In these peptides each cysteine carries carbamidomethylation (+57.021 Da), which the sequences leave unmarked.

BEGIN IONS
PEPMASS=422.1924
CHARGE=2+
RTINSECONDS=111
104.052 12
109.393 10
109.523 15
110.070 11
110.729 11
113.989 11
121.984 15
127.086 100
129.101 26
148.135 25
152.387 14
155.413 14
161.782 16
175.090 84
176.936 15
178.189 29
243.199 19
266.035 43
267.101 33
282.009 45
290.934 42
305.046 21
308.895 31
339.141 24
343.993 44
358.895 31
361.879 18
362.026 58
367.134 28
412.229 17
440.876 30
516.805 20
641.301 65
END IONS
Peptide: AMGGDHQK
Match confidence: good
Modified residues: none
Molecular formula: C33H54N12O12S
Precursor error: -0.3 ppm
Share of listed intensity explained: 22%
Measured neutral mass: 842.370 Da
Order not fixed by the main ion series: A1-M2, G3-D5, H6-K8
Assignments: 412.229 [y3], 641.301 [y6], 129.101 [y1-H2O], 175.090 [a2], 104.052 [Imm-M], 110.070 [Imm-H]

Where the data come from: The digesting enzyme was trypsin. Spectra from Orbitrap Fusion Lumos.